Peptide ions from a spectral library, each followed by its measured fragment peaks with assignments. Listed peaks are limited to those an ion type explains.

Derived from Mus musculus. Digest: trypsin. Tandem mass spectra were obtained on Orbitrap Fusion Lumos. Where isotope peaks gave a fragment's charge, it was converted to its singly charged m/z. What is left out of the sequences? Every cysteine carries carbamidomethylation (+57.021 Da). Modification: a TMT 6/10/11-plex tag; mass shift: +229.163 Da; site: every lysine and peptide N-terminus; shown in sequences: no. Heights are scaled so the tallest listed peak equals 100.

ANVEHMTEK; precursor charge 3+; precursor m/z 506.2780
<pre>
> 102.055/2 imm E
> 104.053/2 imm M
> 110.071/43 imm H
> 230.170/12 tag ion
> 249.098/2 internal-EH-H2O
> 267.109/2 internal-EH
> 269.107/4 internal-HM
> 301.207/3 b1
> 376.276/19 y1
> 415.251/18 b2
> 428.732/2 y5-H2O^2+
> 437.736/3 y5^2+
> 486.324/11 a3
> 487.308/2 y2-H2O
> 497.754/2 b7-H2O^2+
> 514.320/26 b3
> 588.357/2 y3-H2O
> 606.367/62 y3
> 615.367/11 a4
> 643.362/100 b4
> 719.398/5 y4-H2O
> 737.408/41 y4
> 752.426/9 a5
> 780.422/51 b5
> 874.467/6 y5
> 1516.822/11 parent
</pre>
Confidence: high, 99%

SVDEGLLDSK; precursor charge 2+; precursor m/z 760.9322
<pre>
> 230.170/13 tag ion
> 289.208/1 a1
> 317.203/6 b1
> 376.277/3 y1
> 388.276/2 a2
> 416.271/3 b2
> 463.309/23 y2
> 531.299/14 b3
> 578.336/5 y3
> 660.341/6 b4
> 691.420/4 y4
> 717.363/5 b5
> 751.928/5 parent-H2O^2+
> 802.452/4 a6
> 830.447/9 b6
> 861.526/6 y6
> 943.531/5 b7
> 972.556/2 y7-H2O
> 990.568/9 y7
> 1058.559/19 b8
> 1105.595/6 y8
> 1145.590/2 b9
> 1204.662/3 y9
> 1520.860/100 parent
</pre>
Confidence: high, 99%

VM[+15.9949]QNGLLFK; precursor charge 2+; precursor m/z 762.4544
<pre>
> 230.171/80 tag ion
> 301.245/51 a1
> 329.240/28 b1
> 376.277/29 y1
> 412.277/8 b2-CH4SO
> 476.276/4 b2
> 523.345/28 y2
> 540.336/3 b3-CH4SO
> 636.431/23 y3
> 654.379/10 b4-CH4SO
> 711.400/8 b5-CH4SO
> 753.449/5 parent-H2O^2+
> 806.537/16 y5
> 824.486/23 b6-CH4SO
> 888.486/7 b6
> 920.581/11 y6
> 937.570/19 b7-CH4SO
> 1031.615/7 y7-NH3
> 1048.636/10 y7
> 1084.635/11 b8-CH4SO
> 1131.674/36 y8-CH4SO
> 1523.906/100 parent
</pre>
Confidence: high, 99%